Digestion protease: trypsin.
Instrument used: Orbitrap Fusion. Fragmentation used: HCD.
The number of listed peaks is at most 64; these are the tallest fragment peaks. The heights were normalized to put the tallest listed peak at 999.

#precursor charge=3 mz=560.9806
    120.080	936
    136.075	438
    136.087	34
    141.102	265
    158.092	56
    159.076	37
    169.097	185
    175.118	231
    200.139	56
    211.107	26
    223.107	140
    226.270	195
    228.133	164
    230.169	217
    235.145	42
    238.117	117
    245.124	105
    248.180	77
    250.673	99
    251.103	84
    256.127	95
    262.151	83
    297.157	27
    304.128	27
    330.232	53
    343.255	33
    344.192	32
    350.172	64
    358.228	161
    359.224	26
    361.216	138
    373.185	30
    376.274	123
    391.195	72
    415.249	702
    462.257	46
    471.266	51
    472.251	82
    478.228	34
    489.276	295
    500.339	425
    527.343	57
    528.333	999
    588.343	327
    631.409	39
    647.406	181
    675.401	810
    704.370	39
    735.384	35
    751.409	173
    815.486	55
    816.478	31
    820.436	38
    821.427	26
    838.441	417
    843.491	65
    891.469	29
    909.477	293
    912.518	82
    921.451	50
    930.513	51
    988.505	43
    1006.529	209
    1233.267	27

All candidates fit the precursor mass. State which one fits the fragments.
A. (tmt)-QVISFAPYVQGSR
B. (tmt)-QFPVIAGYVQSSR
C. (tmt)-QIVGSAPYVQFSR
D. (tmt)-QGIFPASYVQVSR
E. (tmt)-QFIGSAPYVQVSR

Answer: D, (tmt)-QGIFPASYVQVSR. Matched b and y ions by option: 3 for A, 3 for B, 3 for C, 15 for D and 10 for E.

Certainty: very high
Assignments:
120.080  Imm-F
136.075  Imm-Y
141.102  PA-CO internal
158.092  y1-NH3
159.076  AS internal
169.097  PA internal
175.118  y1
200.139  VQ-CO internal
223.107  SY-CO internal
228.133  VQ internal
230.169  intact tag
238.117  PAS-H2O internal
245.124  y2-NH3
251.103  SY internal
256.127  PAS internal
262.151  y2
330.232  a1
344.192  y3-NH3
350.172  SYV internal
358.228  b1
361.216  y3
391.195  YVQ internal
415.249  b2
471.266  y4-H2O
472.251  y4-NH3
478.228  SYVQ internal
489.276  y4
500.339  a3
528.333  b3
588.343  y5
647.406  a4
675.401  b4
751.409  y6
820.436  y7-H2O
838.441  y7
843.491  b6
891.469  y8-H2O
909.477  y8
912.518  b7-H2O
930.513  b7
1006.529  y9